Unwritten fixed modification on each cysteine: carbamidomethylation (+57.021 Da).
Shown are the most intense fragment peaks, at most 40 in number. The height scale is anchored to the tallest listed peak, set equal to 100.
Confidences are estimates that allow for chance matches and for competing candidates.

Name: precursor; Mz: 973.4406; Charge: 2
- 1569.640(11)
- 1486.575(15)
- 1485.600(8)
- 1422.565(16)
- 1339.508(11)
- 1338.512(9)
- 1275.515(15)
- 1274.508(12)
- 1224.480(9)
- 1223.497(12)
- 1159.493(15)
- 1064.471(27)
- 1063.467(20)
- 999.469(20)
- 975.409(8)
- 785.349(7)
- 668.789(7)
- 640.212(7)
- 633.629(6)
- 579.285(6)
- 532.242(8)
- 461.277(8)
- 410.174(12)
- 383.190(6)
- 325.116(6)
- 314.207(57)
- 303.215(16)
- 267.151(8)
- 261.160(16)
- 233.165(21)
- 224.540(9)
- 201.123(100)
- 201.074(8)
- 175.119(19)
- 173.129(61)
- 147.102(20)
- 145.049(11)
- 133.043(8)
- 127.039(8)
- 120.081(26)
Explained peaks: 175.119 y1 +R; 303.215 y2 +K; 579.285 y4 +M(ox)E; 1063.467 y8; 532.242 y8^2+; 1223.497 y9 +C; 1338.512 y10 +D; 1485.600 y11 +F; 201.123 b2 +TV; 314.207 b3 +L; 461.277 b4 +F; 999.469 y8-64; 173.129 a2; 233.165 LF-28 internal; 261.160 LF internal; 410.174 FFD internal; 120.081 imm. F; 133.043 imm. C(cam); 1064.471 y8 13C; 1339.508 y10 13C
Leading candidate: TVLFFDCPEEEM(ox)EKR, confident, 99%
Modified residues: oxidation on M12; Elemental formula: C84H128N20O29S2; Precursor mass error: +3.5 ppm; Matched intensity: 70%; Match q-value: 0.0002; Observed mass: 1944.867 Da

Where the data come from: Sample source (organism): Chlamydomonas reinhardtii. Conditions of this sample: strain: 21gr (CC-1690, mt+); genotype: wild type; material: cilia. Digestion: trypsin. The fragmentation method was HCD, and the measurements were made on Q Exactive HF.